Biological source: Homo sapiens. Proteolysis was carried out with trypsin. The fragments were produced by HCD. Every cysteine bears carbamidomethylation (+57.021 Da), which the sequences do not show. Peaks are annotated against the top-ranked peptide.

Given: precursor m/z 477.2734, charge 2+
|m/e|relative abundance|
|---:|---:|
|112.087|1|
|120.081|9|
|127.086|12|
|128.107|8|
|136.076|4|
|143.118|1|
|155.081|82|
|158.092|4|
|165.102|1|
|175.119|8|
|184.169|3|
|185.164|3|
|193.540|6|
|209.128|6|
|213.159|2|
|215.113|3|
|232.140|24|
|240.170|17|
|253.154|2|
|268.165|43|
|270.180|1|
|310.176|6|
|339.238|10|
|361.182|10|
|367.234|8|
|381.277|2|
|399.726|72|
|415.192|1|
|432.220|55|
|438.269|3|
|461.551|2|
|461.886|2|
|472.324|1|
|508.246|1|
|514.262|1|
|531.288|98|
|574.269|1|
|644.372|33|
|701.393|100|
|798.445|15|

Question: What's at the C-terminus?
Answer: Arginine, R.

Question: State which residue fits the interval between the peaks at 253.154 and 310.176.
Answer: They sit 57.022 apart, and that matches glycine (G) (residue mass 57.021).

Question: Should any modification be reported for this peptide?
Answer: Yes: acetylation on the N-terminus.

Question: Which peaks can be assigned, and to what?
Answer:
y1	175.119
y2	232.140
y3	361.182
y4	432.220
y5	531.288
y6	644.372
y7	701.393
y8	798.445
y8^2+	399.726
b2	253.154
b3	310.176
y1-NH3	158.092
y2-NH3	215.113
y4-NH3	415.192
y5-NH3	514.262
a1	128.107
internal-PG-CO	127.086
internal-PG	155.081
internal-IV-CO	185.164
internal-IV	213.159
internal-PGI	268.165
internal-GIV	270.180
internal-PGIV	367.234
internal-PGIVA	438.269
R-NH3 immonium	112.087

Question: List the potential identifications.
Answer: (ac)-LPGIVAEGR
Confidence in the match: almost certain

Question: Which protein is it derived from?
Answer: Antithrombin-III (SERPINC1, P01008), residues 383 to 391.

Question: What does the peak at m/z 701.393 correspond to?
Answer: The ion y7 gives the peak at m/z 701.393; it corresponds to the last 7 residues (GIVAEGR), charge 1+.